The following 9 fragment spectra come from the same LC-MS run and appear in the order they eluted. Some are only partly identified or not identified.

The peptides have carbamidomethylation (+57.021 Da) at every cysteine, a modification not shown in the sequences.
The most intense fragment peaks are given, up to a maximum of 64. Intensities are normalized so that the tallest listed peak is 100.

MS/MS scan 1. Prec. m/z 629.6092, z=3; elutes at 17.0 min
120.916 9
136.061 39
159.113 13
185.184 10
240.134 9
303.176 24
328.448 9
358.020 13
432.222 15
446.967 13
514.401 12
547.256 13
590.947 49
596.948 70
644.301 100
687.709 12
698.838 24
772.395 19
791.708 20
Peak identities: y2 303.176, y3 432.222, y4 547.256, y5 644.301, y6 772.395, y12 2+ 698.838, precursor-H3PO4 3+ 596.948
Peptide matches: {"S[Phospho]VSHGSNHTQKPDEQR": "45%", "SVS[Phospho]HGSNHTQKPDEQR": "40%"}
The peaks do not settle the modification site.

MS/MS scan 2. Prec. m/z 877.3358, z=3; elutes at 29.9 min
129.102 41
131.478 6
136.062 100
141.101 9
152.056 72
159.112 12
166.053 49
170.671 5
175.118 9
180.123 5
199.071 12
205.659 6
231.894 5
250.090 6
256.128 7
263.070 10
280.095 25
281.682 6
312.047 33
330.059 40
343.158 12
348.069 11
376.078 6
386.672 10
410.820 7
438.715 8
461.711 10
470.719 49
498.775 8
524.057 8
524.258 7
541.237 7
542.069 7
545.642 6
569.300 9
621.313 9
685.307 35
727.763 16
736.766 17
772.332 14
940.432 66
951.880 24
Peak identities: y1 175.118, y5 685.307, y5 2+ 343.158, y6 772.332, y6 2+ 386.672, y8 940.432, y8 2+ 470.719, y17 2+ 951.880, y4-CH4SO 524.258, y5-CH4SO 621.313, y8-CH4SO 2+ 438.715, y8-H2O 2+ 461.711, a2 159.112, internal SPA 256.128
Peptide matches: {"VSTGDTS[Phospho]PCGTEEDSSPASPM[Oxidation]HER": "35%", "VS[Phospho]TGDTSPCGTEEDSSPASPM[Oxidation]HER": "10%", "VSTGDT[Phospho]SPCGTEEDSSPASPM[Oxidation]HER": "5%"}
The peaks do not settle the modification site.

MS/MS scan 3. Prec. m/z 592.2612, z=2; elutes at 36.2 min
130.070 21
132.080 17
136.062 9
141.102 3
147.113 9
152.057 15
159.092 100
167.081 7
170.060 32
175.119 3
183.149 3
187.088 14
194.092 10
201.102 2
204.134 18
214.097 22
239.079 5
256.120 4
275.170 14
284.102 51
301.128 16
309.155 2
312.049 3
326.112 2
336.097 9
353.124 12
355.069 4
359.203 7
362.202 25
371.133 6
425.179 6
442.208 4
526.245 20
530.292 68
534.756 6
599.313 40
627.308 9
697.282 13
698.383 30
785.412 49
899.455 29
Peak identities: y1 147.113, y2 204.134, y3 275.170, y4 362.202, y6 530.292, y7 697.282, b2 301.128, y7-H3PO4 599.313, y8-H3PO4 698.383, y9-H3PO4 785.412, y10-H3PO4 899.455, b2-NH3 284.102, b3-NH3 371.133, internal S[Phospho]PA 336.097, imm W 159.092
Peptide matches: {"WNSVS[Phospho]PASAGK": "99%"}

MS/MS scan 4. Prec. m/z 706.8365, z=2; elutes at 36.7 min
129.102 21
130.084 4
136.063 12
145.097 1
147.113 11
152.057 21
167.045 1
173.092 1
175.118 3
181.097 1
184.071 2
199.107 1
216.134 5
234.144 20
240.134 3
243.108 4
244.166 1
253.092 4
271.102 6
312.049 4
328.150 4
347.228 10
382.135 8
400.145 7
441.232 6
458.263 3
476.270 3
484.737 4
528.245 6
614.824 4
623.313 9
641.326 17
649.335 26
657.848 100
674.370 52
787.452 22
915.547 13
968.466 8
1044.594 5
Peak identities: y1 147.113, y2 234.144, y3 347.228, y4 476.270, y6 674.370, y7 787.452, y8 915.547, y9 1044.594, y1-H2O 129.102, y1-NH3 130.084, y2-H2O 216.134, y4-H2O 458.263, b2-H3PO4 184.071, b3-H3PO4 271.102, b4-H3PO4 400.145, b5-H3PO4 528.245, b6-H3PO4 641.326, b9-H3PO4 968.466, b9-H3PO4 2+ 484.737, precursor-H3PO4 2+ 657.848, internal PT-H2O 181.097, internal PT 199.107, internal PTE 328.150, internal LPTE 441.232
Peptide matches: {"NS[Phospho]SEKLPTELSK": "75%", "NSS[Phospho]EKLPTELSK": "20%"}
The peaks do not settle the modification site.

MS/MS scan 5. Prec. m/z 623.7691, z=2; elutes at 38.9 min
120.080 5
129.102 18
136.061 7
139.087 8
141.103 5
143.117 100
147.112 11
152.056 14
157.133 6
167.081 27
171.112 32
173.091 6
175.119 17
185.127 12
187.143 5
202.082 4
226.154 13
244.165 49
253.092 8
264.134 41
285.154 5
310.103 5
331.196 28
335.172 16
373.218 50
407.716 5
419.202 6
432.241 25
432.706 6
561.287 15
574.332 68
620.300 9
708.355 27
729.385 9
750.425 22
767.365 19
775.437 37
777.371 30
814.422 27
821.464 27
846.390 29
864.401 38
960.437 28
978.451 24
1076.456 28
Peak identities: y1 147.112, y2 244.165, y3 331.196, y4 432.241, y5 561.287, y6 708.355, b2 171.112, b3 285.154, y1-H2O 129.102, y2-H2O 226.154, y7-H3PO4 777.371, y8-H3PO4 864.401, y8-H3PO4 2+ 432.706, y9-H3PO4 978.451, a2 143.117, internal NS 202.082, imm F 120.080
Peptide matches: {"GLNSS[Phospho]FETSPK": "90%", "GLNS[Phospho]SFETSPK": "5%"}
The peaks do not settle the modification site.

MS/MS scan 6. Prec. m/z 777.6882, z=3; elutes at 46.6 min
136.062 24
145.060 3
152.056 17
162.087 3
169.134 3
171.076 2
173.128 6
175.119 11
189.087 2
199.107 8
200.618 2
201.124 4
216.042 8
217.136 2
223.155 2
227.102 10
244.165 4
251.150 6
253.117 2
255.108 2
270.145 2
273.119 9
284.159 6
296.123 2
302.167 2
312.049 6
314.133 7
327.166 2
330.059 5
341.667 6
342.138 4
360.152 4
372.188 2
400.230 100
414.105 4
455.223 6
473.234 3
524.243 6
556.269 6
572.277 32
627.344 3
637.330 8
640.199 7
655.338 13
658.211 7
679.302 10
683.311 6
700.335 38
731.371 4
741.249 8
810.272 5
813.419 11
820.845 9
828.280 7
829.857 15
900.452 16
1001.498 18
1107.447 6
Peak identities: y1 175.119, y3 400.230, y3 2+ 200.618, y5 572.277, y6 700.335, y7 813.419, y8 900.452, y9 1001.498, y14 2+ 829.857, b2 145.060, b3 273.119, b4 360.152, b5 473.234, y6-NH3 683.311, y6-H2O 2+ 341.667, y14-H2O 2+ 820.845, b3-H2O 255.108, b4-H2O 342.138, b5-H2O 455.223, b6-H2O 556.269, b7-H2O 655.338, internal TS-H2O 171.076, internal SL-CO 173.128, internal TS 189.087, internal PE-CO 199.107, internal SL 201.124, internal PE 227.102, internal PES[Phospho]TY 658.211
Peptide matches: {"SGQSLTVPES[Phospho]TYTSIQGDPQR": "40%", "SGQSLTVPESTY[Phospho]TSIQGDPQR": "40%", "SGQSLTVPEST[Phospho]YTSIQGDPQR": "20%"}
The peaks do not settle the modification site.

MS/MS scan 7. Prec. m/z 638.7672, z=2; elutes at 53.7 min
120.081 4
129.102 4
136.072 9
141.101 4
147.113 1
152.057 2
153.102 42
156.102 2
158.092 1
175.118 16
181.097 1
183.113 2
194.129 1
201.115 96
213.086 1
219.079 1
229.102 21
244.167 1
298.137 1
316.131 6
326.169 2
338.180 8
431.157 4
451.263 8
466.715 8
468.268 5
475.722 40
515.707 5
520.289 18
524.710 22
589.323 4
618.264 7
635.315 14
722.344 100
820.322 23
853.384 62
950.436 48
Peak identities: y1 175.118, y2 338.180, y3 451.263, y4 618.264, y6 820.322, y8 2+ 524.710, b3 326.169, y1-NH3 158.092, y4-H3PO4 520.289, y5-H3PO4 635.315, y6-H3PO4 722.344, y7-H3PO4 853.384, y8-H3PO4 950.436, y8-H3PO4 2+ 475.722, y8-H2O 2+ 515.707, internal MS 219.079, internal PMS 316.131, internal PMSD 431.157
Peptide matches: {"DIPMSDS[Phospho]LYR": "99%"}

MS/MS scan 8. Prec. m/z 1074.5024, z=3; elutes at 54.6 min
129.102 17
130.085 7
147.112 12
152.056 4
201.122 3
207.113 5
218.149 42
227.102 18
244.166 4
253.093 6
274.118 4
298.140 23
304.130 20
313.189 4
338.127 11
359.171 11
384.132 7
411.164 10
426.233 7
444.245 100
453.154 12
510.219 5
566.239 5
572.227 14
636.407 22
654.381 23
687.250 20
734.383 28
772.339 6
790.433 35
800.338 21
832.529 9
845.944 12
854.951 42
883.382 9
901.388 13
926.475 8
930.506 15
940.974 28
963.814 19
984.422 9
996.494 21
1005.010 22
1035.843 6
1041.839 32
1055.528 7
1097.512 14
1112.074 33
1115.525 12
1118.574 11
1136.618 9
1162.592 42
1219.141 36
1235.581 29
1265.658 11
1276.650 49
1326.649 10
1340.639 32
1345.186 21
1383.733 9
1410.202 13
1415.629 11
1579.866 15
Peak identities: y1 147.112, y2 218.149, y4 444.245, y6 654.381, y12 1383.733, y14 1579.866, y14 2+ 790.433, y15 2+ 854.951, y17 2+ 940.974, y18 2+ 1005.010, y20 2+ 1112.074, y21 2+ 1162.592, y22 2+ 1219.141, y23 2+ 1276.650, y24 2+ 1345.186, y1-H2O 129.102, y1-NH3 130.085, y2-NH3 201.122, y4-H2O 426.233, y15-H2O 2+ 845.944, y18-NH3 2+ 996.494, b3-H3PO4 304.130, b5-H3PO4 572.227, b6-H3PO4 687.250, b7-H3PO4 800.338, b8-H3PO4 901.388, b10-H3PO4 1115.525, b13-H3PO4 1415.629, b22-H3PO4 2+ 1235.581, b24-H3PO4 2+ 1340.639, a2 207.113, precursor-H3PO4 3+ 1041.839, internal EP 227.102, internal HD 253.093, internal PEA 298.140, internal MHD 384.132
Peptide matches: {"SFS[Phospho]MHDLTTIQGDEPVGQRPYQPLPEAK": "65%", "S[Phospho]FSMHDLTTIQGDEPVGQRPYQPLPEAK": "35%"}
The peaks do not settle the modification site.

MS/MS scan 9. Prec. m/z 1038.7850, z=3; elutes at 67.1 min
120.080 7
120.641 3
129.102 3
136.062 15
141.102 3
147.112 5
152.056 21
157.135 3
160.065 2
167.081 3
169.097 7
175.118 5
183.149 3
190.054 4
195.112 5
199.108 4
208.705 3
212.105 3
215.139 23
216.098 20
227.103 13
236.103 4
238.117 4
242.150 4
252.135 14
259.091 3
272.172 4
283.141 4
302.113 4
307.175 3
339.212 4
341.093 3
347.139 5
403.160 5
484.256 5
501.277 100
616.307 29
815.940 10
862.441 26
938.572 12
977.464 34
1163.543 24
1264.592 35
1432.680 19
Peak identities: y1 175.118, y4 501.277, y5 616.307, y7 862.441, y8 977.464, y9 1163.543, y10 1264.592, y12 1432.680, b2 216.098, b3 347.139, y4-NH3 484.256, internal PA-CO 141.102, internal PA 169.097, internal PT 199.108, internal NP 212.105, internal TL 215.139, internal EP 227.103, internal EE 259.091, internal NPA 283.141, internal WD 302.113, internal TWD 403.160, imm F 120.080
Peptide matches: {"SQMST[Phospho]PTLEEEPASNPATWDFVDPTQR": "45%", "SQMS[Phospho]TPTLEEEPASNPATWDFVDPTQR": "25%", "SQMSTPTLEEEPAS[Phospho]NPATWDFVDPTQR": "15%", "SQMSTPT[Phospho]LEEEPASNPATWDFVDPTQR": "5%"}
The peaks do not settle the modification site.

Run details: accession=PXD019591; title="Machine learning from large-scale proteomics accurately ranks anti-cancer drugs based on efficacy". The sample derives from Homo sapiens. The sample: material: cancer cell line. Protease used: trypsin. Instrument | Q Exactive Plus.